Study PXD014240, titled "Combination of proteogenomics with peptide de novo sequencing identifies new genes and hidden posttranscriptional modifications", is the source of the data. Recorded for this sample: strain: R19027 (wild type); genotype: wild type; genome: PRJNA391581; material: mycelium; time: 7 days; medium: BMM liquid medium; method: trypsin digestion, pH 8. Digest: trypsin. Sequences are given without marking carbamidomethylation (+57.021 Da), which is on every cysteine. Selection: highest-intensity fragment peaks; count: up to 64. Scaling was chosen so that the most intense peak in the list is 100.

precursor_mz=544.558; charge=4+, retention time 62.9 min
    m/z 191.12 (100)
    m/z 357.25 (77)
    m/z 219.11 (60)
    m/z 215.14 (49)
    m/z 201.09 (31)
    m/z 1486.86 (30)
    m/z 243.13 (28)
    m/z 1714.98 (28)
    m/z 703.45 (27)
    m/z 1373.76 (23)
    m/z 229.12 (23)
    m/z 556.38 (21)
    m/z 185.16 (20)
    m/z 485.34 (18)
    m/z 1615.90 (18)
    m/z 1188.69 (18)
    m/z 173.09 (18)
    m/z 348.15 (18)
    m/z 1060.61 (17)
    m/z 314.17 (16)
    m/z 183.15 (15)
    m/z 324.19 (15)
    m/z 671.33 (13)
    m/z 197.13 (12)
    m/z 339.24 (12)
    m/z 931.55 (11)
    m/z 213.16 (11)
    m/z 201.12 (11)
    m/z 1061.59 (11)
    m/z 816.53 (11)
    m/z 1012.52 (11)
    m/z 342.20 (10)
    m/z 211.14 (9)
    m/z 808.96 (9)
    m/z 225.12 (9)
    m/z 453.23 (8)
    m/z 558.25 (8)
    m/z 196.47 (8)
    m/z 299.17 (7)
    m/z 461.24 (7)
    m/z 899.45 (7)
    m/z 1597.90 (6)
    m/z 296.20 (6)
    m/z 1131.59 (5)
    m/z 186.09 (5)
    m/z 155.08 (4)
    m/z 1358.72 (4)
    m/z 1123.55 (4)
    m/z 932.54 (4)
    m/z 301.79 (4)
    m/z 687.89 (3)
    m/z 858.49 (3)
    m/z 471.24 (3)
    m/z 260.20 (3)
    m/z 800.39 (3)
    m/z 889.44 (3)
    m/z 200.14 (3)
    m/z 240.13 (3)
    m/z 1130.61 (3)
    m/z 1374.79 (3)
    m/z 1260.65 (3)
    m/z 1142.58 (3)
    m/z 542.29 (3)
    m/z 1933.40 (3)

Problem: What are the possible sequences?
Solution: FAELVELGQKEDLFAKPIK
P(correct): 99%

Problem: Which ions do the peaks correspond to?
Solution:
a2: 191.12
y3: 357.25
b2: 219.11
EL-CO internal: 215.14
AE internal: 201.09
y13: 1486.86
EL internal: 243.13
y15: 1714.98
y6: 703.45
y12: 1373.76
VE internal: 229.12
y5: 556.38
LV-CO internal: 185.16
y4: 485.34
y14: 1615.90
y10: 1188.69
AE-CO internal: 173.09
b3: 348.15
y9: 1060.61
AEL internal: 314.17
PI-CO internal: 183.15
ELV-H2O internal: 324.19
b6-H2O: 671.33
y3-H2O: 339.24
y8: 931.55
LV internal: 213.16
VE-CO internal: 201.12
y7: 816.53
ELV internal: 342.20
PI internal: 211.14
EL-H2O internal: 225.12
LGQ internal: 299.17
b4: 461.24
y14-H2O: 1597.90
GQ internal: 186.09
ELVE internal: 471.24
y2: 260.20
AK internal: 200.14
b5-H2O: 542.29